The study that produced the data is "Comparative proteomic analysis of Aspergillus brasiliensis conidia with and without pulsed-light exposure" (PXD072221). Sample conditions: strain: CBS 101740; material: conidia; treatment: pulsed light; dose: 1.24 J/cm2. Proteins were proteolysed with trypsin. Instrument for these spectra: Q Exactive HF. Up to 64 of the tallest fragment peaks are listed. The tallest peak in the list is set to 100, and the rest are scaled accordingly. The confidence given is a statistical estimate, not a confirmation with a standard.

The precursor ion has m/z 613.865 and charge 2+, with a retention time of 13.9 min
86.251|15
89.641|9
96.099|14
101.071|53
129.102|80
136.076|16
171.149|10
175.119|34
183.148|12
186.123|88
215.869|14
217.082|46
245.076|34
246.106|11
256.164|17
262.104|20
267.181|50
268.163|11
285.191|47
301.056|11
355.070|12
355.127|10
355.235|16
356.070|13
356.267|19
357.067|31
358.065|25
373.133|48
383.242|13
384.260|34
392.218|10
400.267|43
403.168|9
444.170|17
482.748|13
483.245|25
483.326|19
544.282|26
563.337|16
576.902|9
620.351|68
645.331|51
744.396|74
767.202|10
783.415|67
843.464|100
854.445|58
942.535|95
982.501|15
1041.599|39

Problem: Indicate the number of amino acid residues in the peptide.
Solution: The peptide is 13 residues long.

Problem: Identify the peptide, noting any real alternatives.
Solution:
- GKVVVVTGASGPR (confidence 0.99)

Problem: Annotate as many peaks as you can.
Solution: y1 175.119, b2 186.123, b3-H2O 267.181, b3-NH3 268.163, b3 285.191, a4 356.267, b4 384.260, b5 483.326, y6 544.282, y7 645.331, y8 744.396, y9 843.464, y10 942.535, y11 1041.599
Probably co-isolated: DEQAYGYPKR, charge 2, m/z 613.79; its peaks: b2 245.076, b3 373.133, y3 400.267, b4 444.170, y5 620.351, y6 783.415, y7 854.445